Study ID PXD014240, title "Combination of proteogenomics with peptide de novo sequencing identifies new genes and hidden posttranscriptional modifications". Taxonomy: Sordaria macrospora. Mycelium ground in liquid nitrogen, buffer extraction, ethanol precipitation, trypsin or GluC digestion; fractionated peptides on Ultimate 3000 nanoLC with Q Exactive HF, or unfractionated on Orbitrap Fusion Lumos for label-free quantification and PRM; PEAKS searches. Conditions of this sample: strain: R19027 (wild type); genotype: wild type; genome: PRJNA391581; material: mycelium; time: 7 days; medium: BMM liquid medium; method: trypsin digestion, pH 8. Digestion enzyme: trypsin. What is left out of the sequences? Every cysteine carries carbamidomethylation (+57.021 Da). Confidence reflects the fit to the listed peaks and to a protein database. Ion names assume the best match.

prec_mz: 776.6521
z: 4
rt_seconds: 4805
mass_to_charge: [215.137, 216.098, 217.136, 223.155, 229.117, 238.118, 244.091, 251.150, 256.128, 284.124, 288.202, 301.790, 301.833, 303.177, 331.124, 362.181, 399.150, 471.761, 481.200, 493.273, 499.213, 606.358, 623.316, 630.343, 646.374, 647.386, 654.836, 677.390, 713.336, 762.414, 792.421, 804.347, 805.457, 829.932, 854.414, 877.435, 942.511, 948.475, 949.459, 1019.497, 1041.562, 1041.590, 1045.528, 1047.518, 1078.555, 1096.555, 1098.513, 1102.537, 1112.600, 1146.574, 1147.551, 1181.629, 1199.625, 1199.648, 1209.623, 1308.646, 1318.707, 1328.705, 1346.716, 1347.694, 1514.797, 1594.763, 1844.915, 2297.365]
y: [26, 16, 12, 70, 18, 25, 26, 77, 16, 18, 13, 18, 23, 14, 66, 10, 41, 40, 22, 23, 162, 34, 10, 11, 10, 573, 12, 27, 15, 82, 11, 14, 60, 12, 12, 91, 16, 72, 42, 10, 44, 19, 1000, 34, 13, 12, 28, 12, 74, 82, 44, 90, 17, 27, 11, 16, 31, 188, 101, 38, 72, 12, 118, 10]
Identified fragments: y2 +LR (288.202), y5 +PYV (647.386), y6 +D (762.414), y7 +D (877.435), y8 +A (948.475), y9 +P (1045.528), y10 +T (1146.574), y11 2+ +L (630.343), b2 +HI (251.150), b4 +EL (493.273), b5 +L (606.358), b6 +A (677.390), b7 +Q (805.457), b8 +H (942.511), b8 2+ (471.761), b9 +V (1041.590), b10 +A (1112.600), b11 +S (1199.648), b12 +F (1346.716), b14 +PA (1514.797), b16 2+ +SG (829.932), b18 +AD (1844.915), b21 2+ +LTP (1078.555), b3-H2O (362.181), b11-H2O (1181.629), b12-H2O (1328.705), b15-H2O 2+ (792.421), a2 (223.155), int(LT) (215.137), int(ASG) (216.098), int(DL) (229.117), int(PAS-H2O) (238.118), int(GAD) (244.091), int(PAS) (256.128), int(PAD) (284.124), int(SGAD) (331.124), int(PADD) (399.150), int(PASGAD) (499.213)
Peptide: HIELLAQHVASFPASGADLTPADDPYVLR - 99%
PTMs: none
Elemental formula: C140H215N37O43
Intensity explained: 87%
Bond coverage: 20 of 28
Organism: Sordaria macrospora
Precursor neutral mass: 3102.579 Da
Residues whose order the peaks leave open: H1-I2, E3-L4, P13-A14, S15-G16, A17-D18, P25-V27, L28-R29